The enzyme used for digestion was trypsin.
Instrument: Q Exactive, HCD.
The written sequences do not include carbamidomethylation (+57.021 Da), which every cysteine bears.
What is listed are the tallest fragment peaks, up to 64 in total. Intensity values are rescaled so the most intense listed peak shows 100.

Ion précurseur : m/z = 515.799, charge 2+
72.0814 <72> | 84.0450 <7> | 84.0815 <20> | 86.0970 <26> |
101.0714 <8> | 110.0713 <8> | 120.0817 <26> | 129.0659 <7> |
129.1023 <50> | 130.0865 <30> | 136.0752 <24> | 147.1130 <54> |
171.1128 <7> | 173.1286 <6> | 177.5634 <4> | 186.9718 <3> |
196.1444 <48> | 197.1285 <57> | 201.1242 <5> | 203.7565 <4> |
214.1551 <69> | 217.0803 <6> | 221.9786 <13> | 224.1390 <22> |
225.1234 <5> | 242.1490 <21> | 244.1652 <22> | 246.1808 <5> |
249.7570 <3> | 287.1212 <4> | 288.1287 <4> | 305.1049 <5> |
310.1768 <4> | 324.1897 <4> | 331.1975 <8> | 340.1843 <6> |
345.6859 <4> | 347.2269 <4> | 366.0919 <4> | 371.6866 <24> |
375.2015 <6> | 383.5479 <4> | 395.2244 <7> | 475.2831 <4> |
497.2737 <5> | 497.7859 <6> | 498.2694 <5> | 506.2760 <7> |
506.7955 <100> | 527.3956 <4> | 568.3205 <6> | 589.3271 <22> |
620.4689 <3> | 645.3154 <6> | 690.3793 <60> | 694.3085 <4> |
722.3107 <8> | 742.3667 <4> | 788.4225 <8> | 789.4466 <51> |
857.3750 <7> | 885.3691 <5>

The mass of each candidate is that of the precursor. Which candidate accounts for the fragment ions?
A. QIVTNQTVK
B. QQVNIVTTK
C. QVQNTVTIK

Candidate A, QIVTNQTVK.

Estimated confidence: firm
Fragment ions:
72.0814  imm(V)
84.0450  imm(Q-NH3)
84.0815  imm(K-NH3)
86.0970  imm(L/I)
101.0714  a1+
129.1023  y1-H2O+
130.0865  y1-NH3+
147.1130  y1+
173.1286  VT-CO internal
201.1242  VT internal
214.1551  a2+
224.1390  b2-H2O+
225.1234  b2-NH3+
242.1490  b2+
246.1808  y2+
324.1897  b3-NH3+
345.6859  y6++
347.2269  y3+
395.2244  y7++
475.2831  y4+
506.7955  prec-H2O++
589.3271  y5+
690.3793  y6+
789.4466  y7+